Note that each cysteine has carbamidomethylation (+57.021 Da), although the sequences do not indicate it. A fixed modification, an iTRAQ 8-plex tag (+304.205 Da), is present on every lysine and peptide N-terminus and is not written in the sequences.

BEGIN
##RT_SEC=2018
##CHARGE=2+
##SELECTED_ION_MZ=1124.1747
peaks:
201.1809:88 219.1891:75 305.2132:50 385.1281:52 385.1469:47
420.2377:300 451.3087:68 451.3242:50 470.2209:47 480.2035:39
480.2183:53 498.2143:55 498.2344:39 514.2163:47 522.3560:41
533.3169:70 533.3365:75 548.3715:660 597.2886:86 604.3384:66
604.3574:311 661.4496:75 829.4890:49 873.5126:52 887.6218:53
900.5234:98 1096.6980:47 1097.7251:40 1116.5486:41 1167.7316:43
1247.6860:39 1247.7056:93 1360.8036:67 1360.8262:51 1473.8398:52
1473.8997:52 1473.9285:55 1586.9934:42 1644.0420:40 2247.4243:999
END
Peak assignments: y1 at 451.32, y2 at 548.37, y3 at 661.45, y5 at 887.62, y12 at 1644.04, b1 at 420.24, b2 at 533.32, b3 at 604.36, b6 at 900.52, b9 at 1247.71, b10 at 1360.80, b11 at 1473.90, tag ion at 305.21
Likeliest peptide: DIAPQAPIHILIIPK
Confidence: uncertain, 50%
Alternatives: DIAPQAPIHILLIPK (uncertain, 50%)
The I/L forms fit the peaks equally well.
Measured neutral mass: 2246.335 Da

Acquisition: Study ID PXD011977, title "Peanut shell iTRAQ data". Organism: Arachis hypogaea. The sample: run type: fraction series; material: shell; extract: high-pH reversed-phase peptide fraction; itraq channels: mixed treatment conditions. The protease here was trypsin. Measured on TripleTOF 5600.